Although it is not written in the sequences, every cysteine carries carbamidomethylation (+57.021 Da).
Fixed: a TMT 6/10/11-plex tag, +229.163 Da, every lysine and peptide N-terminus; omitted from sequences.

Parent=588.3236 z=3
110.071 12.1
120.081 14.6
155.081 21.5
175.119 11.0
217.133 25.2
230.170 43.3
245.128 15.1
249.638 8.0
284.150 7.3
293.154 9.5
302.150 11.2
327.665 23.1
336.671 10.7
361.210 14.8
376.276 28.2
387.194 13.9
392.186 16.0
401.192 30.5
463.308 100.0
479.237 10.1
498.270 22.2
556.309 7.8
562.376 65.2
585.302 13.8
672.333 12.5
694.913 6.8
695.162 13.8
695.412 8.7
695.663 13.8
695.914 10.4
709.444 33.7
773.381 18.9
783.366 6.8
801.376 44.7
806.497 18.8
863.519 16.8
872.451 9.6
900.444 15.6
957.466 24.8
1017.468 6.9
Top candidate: MHSSEVGPFVSK (99%)
Mods: only the fixed ones
Explained intensity: 88%
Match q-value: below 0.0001
Organism: Mus musculus
Observed mass: 1761.949 Da
Identified fragments:
110.071 12.1 = imm(H)
120.081 14.6 = imm(F)
155.081 21.5 = GP internal
175.119 11.0 = unassigned
217.133 25.2 = PF-CO internal
230.170 43.3 = intact tag
245.128 15.1 = PF internal
249.638 8.0 = b2(2+)
284.150 7.3 = b3-H2O(2+)
293.154 9.5 = b3(2+)
302.150 11.2 = GPF internal
327.665 23.1 = b4-H2O(2+)
336.671 10.7 = b4(2+)
361.210 14.8 = b1
376.276 28.2 = y1
387.194 13.9 = unassigned
392.186 16.0 = b5-H2O(2+)
401.192 30.5 = b5(2+)
463.308 100.0 = y2
479.237 10.1 = b7(2+)
498.270 22.2 = b2
556.309 7.8 = unassigned
562.376 65.2 = y3
585.302 13.8 = b3
672.333 12.5 = b4
694.913 6.8 = unassigned
695.162 13.8 = unassigned
695.412 8.7 = unassigned
695.663 13.8 = unassigned
695.914 10.4 = unassigned
709.444 33.7 = y4
773.381 18.9 = a5
783.366 6.8 = b5-H2O
801.376 44.7 = b5
806.497 18.8 = y5
863.519 16.8 = y6
872.451 9.6 = a6
900.444 15.6 = b6
957.466 24.8 = b7
1017.468 6.9 = unassigned

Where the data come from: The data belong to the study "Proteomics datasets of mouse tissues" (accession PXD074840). Material from Mus musculus was analysed. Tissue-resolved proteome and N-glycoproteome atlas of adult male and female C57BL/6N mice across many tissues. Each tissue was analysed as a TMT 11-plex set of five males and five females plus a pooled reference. Digested with trypsin. MS/MS on Orbitrap Exploris 240, fragmentation by HCD.